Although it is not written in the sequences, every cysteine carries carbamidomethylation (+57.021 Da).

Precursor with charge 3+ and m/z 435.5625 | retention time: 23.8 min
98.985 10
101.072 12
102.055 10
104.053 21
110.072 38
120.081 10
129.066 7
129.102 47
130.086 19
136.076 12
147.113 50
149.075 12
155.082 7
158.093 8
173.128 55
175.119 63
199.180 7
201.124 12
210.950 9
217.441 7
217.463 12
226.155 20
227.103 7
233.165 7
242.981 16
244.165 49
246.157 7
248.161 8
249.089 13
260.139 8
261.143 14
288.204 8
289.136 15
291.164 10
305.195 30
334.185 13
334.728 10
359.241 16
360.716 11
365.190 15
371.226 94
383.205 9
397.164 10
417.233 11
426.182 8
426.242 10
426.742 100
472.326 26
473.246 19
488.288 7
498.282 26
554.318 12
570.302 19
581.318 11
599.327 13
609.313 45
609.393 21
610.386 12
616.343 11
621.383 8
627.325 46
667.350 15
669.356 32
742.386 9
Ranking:
1. GPQVQQPPPSNR [0.90]
Formula: C55H89N19O18
Precursor error: +1.8 ppm
Share of listed intensity explained: 12%
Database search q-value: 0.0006
From protein: Protein transport protein Sec23A (Sec23a, Q01405)
Protein's organism: Mus musculus
Stretches of unproven order: G1-P2, Q3-Q6, P9-N11
Interpreted peaks: 175.119 y(1); 473.246 y(4); 570.302 y(5); 667.350 y(6); 334.185 y(6)++; 155.082 b(2); 158.093 y(1)-NH3; 101.072 immonium Q

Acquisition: Species: Mus musculus. Sample details: strain: C57BL/6; material: jejunum enterocytes. Enzyme: trypsin. These are HCD spectra.